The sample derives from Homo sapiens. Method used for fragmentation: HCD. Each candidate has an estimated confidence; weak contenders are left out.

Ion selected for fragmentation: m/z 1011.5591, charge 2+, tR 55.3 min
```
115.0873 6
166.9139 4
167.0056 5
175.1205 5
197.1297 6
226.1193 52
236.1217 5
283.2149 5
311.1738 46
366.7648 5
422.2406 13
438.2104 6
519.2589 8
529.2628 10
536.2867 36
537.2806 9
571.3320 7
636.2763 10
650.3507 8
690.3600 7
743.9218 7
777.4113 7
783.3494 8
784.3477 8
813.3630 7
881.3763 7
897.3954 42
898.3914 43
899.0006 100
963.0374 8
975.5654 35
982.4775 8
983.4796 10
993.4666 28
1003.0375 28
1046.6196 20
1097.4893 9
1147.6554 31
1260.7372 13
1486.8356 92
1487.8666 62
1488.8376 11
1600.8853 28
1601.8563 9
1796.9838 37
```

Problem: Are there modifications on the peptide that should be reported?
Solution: No, none to report.

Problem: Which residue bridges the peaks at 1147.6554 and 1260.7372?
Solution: The gap is 113.0818, which matches leucine or isoleucine (L/I), residue mass 113.0841.

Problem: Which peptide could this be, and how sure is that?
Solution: {"PQPVNPELTAGPITGLVYR": "99%"}

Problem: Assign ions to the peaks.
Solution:
| m/z | ion |
|---|---|
| 175.12 | y1+ |
| 975.57 | y9+ |
| 1046.62 | y10+ |
| 1147.66 | y11+ |
| 1260.74 | y12+ |
| 1486.84 | y14+ |
| 743.92 | y14++ |
| 1600.89 | y15+ |
| 1796.98 | y17+ |
| 899.00 | y17++ |
| 963.04 | y18++ |
| 226.12 | b2+ |
| 422.24 | b4+ |
| 536.29 | b5+ |
| 519.26 | b5-NH3+ |
| 1003.04 | precursor-NH3++ |
| 197.13 | int PV |
| 311.17 | int PVN |
| 650.35 | int PVNPEL |

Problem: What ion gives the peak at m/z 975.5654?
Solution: That peak, m/z 975.5654, is y9+: the last 9 residues (GPITGLVYR), charge 1+.

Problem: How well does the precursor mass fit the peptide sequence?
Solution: +4.5 ppm, based on a calculated m/z of 1011.5546.